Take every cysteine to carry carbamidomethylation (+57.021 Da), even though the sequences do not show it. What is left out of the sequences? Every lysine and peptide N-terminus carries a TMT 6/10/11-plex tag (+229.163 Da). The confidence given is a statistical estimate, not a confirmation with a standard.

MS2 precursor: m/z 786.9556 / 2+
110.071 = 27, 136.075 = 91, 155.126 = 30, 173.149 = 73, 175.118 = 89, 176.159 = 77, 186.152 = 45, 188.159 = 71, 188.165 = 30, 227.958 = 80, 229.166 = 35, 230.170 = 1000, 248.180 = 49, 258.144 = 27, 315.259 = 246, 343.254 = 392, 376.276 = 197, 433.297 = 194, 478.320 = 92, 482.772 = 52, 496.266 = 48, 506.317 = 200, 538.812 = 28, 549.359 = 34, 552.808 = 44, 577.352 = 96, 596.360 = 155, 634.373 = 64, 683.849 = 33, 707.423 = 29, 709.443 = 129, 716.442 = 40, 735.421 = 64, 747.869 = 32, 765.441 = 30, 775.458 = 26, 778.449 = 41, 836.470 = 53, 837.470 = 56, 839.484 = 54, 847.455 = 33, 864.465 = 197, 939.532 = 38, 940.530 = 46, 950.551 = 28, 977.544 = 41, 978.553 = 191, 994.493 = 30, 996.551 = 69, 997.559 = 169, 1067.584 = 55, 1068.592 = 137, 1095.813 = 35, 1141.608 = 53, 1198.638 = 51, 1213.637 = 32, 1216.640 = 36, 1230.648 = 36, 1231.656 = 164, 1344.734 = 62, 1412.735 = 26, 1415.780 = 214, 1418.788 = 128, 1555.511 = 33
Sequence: LYAGTELYGK - 99%
Modified residues: only the fixed ones
Calculated monoisotopic mass: 1571.8965 Da
Precursor mass error: +0.1 ppm
Share of listed intensity explained: 63%
Organism: Drosophila melanogaster
Measured neutral mass: 1571.897 Da
Stretches of unproven order: none
Annotation:
230.170 → intact tag
343.254 → b1+
315.259 → a1+
506.317 → b2+
864.465 → b6+
376.276 → y1+
433.297 → y2+
978.553 → y7-H2O+
596.360 → y3+
709.443 → y4+
577.352 → b3+
478.320 → a2+
136.075 → imm. Y
996.551 → y7+
735.421 → b5+
634.373 → b4+
837.470 → a6+ isotope
1067.584 → y8+
836.470 → a6+
778.449 → precursor-NH3++
977.544 → b7+
939.532 → y6+
1230.648 → y9+
549.359 → a3+
1213.637 → y9-NH3+
707.423 → a5+

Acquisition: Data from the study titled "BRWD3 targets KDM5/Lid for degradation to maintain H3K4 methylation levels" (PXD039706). The sample under study is from Drosophila melanogaster. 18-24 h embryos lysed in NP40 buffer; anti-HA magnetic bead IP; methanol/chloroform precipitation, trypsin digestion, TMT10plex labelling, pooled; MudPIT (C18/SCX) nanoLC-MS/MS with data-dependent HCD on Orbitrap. Sample conditions: material: embryos; time: 18-24 h after egg laying; extract: anti-HA immunoprecipitation; mixed conditions: BRWD3-HA IP and Oregon-R control IP, 3 replicates each. Enzymatic digestion was performed using trypsin. Peptides were fragmented with HCD and the spectra were recorded on Orbitrap Fusion.